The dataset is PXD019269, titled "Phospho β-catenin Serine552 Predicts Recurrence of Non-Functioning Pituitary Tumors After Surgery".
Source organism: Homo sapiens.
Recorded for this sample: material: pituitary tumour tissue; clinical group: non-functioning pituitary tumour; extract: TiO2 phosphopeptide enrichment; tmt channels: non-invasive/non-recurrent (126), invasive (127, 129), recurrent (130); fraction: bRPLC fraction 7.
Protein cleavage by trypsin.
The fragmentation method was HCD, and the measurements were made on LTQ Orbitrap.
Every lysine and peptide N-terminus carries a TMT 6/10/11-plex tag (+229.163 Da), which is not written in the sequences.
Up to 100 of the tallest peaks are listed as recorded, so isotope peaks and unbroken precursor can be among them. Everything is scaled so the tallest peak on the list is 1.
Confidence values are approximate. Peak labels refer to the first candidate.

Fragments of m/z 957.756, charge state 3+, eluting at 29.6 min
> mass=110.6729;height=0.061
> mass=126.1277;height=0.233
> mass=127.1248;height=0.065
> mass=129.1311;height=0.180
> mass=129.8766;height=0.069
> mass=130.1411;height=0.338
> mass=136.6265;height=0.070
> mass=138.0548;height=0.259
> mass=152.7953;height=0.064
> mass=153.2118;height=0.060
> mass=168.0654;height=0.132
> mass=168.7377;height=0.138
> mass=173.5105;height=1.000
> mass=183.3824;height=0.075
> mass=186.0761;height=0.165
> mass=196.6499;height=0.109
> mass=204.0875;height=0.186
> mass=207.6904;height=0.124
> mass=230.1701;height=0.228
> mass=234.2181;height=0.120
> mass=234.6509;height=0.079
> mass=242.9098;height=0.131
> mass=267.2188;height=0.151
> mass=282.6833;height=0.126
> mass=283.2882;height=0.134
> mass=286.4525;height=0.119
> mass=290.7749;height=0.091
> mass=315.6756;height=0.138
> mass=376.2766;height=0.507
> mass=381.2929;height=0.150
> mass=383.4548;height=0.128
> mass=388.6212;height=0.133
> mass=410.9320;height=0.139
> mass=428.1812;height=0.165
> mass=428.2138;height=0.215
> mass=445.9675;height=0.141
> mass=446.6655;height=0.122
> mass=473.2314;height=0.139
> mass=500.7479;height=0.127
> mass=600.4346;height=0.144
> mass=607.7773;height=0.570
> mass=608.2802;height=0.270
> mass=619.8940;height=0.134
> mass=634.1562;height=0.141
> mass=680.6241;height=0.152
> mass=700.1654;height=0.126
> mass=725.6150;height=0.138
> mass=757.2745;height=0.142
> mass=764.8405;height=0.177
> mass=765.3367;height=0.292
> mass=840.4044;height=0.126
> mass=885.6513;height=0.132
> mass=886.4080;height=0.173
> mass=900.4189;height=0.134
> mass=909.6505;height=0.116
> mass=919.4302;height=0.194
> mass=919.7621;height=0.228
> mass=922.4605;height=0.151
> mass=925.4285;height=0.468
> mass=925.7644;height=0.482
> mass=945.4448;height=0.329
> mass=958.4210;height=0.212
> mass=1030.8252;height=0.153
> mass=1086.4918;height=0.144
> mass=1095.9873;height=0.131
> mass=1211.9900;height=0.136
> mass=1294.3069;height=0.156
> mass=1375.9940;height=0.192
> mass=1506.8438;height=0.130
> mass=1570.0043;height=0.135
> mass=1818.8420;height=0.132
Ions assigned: 376.2766 -> y1, 315.6756 -> b3(2+), 945.4448 -> b6, 473.2314 -> b6(2+), 607.7773 -> b9(2+), 764.8405 -> b12(2+), 230.1701 -> tag ion, 126.1277 -> reporter ion, 127.1248 -> reporter ion, 129.1311 -> reporter ion, 130.1411 -> reporter ion, 608.2802 -> b9(2+) isotope, 765.3367 -> b12(2+) isotope
Match: REDEGEPGDEGQLEDEGS[Phospho]QEK
Assignment confidence: 90%
Modifications: phosphorylation on S18
Formula: C107[13C]8H182N29[15N]2O52P
Calculated mass: 2870.2497 Da
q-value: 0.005
Neutral mass: 2870.246 Da
Order taken from the database: R1-D3, E4-E6, P7-D9, E10-Q12, L13-E20